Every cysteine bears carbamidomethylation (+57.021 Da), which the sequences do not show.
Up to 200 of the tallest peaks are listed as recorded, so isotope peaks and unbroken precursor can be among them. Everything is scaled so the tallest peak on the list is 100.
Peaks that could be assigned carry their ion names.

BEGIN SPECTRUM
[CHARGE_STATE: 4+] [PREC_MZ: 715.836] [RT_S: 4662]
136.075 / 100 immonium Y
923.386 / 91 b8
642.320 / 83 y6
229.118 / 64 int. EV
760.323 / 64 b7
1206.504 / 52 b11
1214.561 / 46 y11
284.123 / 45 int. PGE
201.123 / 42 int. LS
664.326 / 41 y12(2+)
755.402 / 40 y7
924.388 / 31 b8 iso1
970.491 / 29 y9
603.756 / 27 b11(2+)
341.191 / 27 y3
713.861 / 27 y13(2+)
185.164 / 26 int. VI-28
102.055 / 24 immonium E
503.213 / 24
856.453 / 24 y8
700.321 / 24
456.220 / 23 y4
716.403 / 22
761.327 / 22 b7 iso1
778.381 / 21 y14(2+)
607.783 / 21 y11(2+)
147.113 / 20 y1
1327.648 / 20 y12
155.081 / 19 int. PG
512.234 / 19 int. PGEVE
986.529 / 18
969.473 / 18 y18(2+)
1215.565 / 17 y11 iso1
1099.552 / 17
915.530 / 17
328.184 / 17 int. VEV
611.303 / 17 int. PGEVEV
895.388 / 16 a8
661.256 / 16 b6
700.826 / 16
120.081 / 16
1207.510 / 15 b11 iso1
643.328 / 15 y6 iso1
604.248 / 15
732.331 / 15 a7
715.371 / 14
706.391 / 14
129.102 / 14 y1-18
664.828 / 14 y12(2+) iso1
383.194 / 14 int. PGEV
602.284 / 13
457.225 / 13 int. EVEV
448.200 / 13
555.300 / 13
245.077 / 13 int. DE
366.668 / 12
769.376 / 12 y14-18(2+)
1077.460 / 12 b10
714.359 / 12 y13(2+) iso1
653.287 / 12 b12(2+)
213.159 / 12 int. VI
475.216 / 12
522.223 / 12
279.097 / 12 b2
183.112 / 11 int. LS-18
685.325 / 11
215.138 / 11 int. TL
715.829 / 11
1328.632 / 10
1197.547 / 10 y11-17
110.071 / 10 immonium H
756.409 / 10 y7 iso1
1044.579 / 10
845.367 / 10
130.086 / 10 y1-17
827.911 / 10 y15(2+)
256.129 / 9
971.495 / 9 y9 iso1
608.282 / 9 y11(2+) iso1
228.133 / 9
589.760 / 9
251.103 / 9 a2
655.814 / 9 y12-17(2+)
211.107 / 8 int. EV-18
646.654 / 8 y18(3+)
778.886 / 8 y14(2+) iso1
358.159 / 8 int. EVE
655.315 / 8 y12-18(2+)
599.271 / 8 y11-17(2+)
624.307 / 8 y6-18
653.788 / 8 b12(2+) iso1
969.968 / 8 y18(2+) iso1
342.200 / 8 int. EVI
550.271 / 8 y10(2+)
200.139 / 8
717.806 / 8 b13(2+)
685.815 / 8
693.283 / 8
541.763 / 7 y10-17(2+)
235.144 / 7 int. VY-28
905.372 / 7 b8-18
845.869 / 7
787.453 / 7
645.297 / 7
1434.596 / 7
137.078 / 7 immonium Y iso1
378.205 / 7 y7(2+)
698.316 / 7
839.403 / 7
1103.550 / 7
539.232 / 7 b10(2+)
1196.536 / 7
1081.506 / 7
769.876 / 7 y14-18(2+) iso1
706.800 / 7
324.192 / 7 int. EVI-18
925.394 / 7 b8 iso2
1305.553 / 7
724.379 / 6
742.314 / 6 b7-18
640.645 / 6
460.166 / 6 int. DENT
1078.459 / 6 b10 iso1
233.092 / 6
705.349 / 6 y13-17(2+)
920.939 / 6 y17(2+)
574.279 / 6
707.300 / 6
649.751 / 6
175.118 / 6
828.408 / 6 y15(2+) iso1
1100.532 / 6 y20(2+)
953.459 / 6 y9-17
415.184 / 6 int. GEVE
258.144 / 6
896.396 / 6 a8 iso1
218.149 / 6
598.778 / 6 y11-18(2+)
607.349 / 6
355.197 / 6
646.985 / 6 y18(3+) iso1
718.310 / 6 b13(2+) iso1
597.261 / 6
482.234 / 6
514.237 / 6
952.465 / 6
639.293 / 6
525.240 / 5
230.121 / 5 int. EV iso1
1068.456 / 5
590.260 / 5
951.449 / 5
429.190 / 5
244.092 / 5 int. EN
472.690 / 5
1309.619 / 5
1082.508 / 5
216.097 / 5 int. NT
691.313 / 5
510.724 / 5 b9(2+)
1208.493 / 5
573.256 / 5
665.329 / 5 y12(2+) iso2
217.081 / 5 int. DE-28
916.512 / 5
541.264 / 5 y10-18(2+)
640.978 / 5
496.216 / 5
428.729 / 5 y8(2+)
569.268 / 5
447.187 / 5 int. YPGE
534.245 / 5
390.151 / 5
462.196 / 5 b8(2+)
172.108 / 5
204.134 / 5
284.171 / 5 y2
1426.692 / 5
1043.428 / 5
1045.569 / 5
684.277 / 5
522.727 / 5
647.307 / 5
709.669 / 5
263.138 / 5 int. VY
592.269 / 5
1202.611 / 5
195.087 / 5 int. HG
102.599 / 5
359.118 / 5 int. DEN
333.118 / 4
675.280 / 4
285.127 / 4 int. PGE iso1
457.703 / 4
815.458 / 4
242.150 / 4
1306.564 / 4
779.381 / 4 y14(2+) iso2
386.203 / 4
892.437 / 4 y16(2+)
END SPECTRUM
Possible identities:
1. YDSTHGVYPGEVEVIDENTLSVDGHK, probability 0.99
PTMs: none
Chemical formula: C124H186N32O46
Theoretical neutral mass: 2859.3199 Da
Explained intensity: 71%
From protein: Glyceraldehyde-3-phosphate dehydrogenase (Mp_6g02290, A0AAF6BMP3)
Location: 140-165
Protein's organism: Marchantia polymorpha
Order not fixed by the main ion series: Y1-D2, S3-G6, S21-V22

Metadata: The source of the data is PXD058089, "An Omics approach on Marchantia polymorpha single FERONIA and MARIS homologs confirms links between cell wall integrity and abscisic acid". The specimen is from Marchantia polymorpha. Recorded for this sample: run type: fraction series; material: thallus with rhizoids; pooled conditions: Tak-1, Tak-2, Mpfer-1, Mpmri-1; extract: strong cation exchange fractionation; fraction: SCX fraction 6. The proteins were cleaved with trypsin. Fragment spectra were generated by HCD and measured on Q Exactive Plus.